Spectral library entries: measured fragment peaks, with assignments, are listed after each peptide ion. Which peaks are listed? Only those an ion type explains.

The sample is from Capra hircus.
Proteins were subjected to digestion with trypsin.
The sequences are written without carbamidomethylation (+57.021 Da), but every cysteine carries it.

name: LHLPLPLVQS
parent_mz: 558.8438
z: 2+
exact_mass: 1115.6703
ions:
  - [70.065, 999, "P immonium"]
  - [72.080, 846, "V immonium"]
  - [86.096, 489, "L/I immonium"]
  - [84.045, 230, "Q-NH3 immonium"]
  - [364.233, 206, "b3"]
  - [101.071, 198, "Q immonium"]
  - [234.109, 192, "y2"]
  - [217.078, 166, "y2-NH3"]
  - [216.097, 163, "y2-H2O"]
  - [336.218, 118, "b6(2+)"]
  - [574.360, 110, "b5"]
  - [251.150, 94, "b2"]
  - [883.565, 80, "b8"]
Certainty: near certain

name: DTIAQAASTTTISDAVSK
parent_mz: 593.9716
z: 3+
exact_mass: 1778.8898
ions:
  - [86.097, 999, "L/I immonium"]
  - [606.308, 505, "y6"]
  - [312.155, 379, "b3-H2O"]
  - [74.061, 322, "y1(2+)"]
  - [217.082, 279, "b2"]
  - [189.087, 260, "a2"]
  - [719.391, 218, "y7"]
  - [820.440, 172, "y8"]
  - [271.139, 164, "int. AQA"]
  - [401.201, 125, "b4"]
  - [330.164, 120, "b3"]
  - [234.143, 117, "y2"]
  - [200.101, 111, "int. AQ"]
  - [130.086, 81, "y1-NH3"]
  - [342.175, 77, "int. AQAA"]
  - [101.072, 68, "Q immonium"]
  - [600.295, 60, "b6"]
  - [582.286, 58, "b6-H2O"]
  - [147.113, 57, "y1"]
  - [203.101, 57, "int. TT"]
  - [199.071, 55, "b2-H2O"]
  - [519.273, 55, "y5"]
  - [671.333, 54, "b7"]
  - [185.128, 52, "int. IA"]
  - [921.483, 49, "y9"]
  - [529.258, 46, "b5"]
  - [286.141, 44, "int. DAV"]
Certainty: near certain

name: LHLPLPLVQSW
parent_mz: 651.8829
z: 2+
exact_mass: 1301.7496
ions:
  - [292.129, 999, "y2"]
  - [205.097, 712, "y1"]
  - [364.234, 573, "b3"]
  - [72.081, 479, "V immonium"]
  - [574.371, 399, "b5"]
  - [251.150, 374, "b2"]
  - [883.576, 304, "b8"]
  - [784.507, 262, "b7"]
  - [1011.634, 251, "b9"]
  - [402.176, 223, "y3-H2O"]
  - [729.392, 217, "y6"]
  - [420.187, 184, "y3"]
  - [228.134, 147, "int. VQ"]
  - [159.091, 140, "W immonium"]
  - [70.065, 139, "P immonium"]
  - [211.144, 101, "int. LP"]
  - [101.071, 101, "Q immonium"]
  - [216.097, 94, "int. QS"]
  - [438.271, 82, "int. PLVQ"]
  - [392.757, 69, "b7(2+)"]
  - [442.288, 66, "b8(2+)"]
  - [198.086, 58, "int. QS-H2O"]
  - [183.148, 58, "int. LP-CO"]
  - [84.045, 57, "Q-NH3 immonium"]
  - [336.215, 56, "b6(2+)"]
  - [421.279, 56, "int. LPLP"]
  - [310.211, 55, "int. PLV"]
  - [520.348, 48, "int. PLPLV"]
  - [549.836, 46, "b10(2+)"]
  - [1098.662, 46, "b10"]
  - [546.371, 45, "a5"]
  - [274.118, 40, "y2-H2O"]
  - [86.096, 38, "L/I immonium"]
  - [461.285, 36, "b4"]
Certainty: near certain

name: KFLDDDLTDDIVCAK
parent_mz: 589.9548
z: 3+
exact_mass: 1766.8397
ions:
  - [86.096, 999, "L/I immonium"]
  - [74.060, 564, "y1(2+)"]
  - [477.247, 523, "y4"]
  - [820.382, 237, "y7"]
  - [734.332, 229, "b6"]
  - [378.179, 227, "y3"]
  - [847.414, 175, "b7"]
  - [84.081, 149, "K-NH3 immonium"]
  - [705.355, 145, "y6"]
  - [129.101, 142, "y1-H2O"]
  - [201.122, 111, "y2-NH3"]
  - [474.734, 110, "b8(2+)"]
  - [583.947, 102, "prec-H2O(3+)"]
  - [461.220, 92, "y8(2+)"]
  - [72.080, 89, "V immonium"]
  - [332.110, 88, "int. TDD"]
  - [921.432, 86, "y8"]
  - [147.111, 69, "y1"]
  - [218.146, 68, "y2"]
  - [1178.510, 64, "b10"]
  - [120.078, 63, "F immonium"]
  - [344.146, 63, "int. LDD"]
  - [217.081, 63, "int. TD"]
  - [88.039, 47, "D immonium"]
  - [504.280, 44, "b4"]
  - [389.254, 42, "b3"]
  - [948.461, 40, "b8"]
Certainty: near certain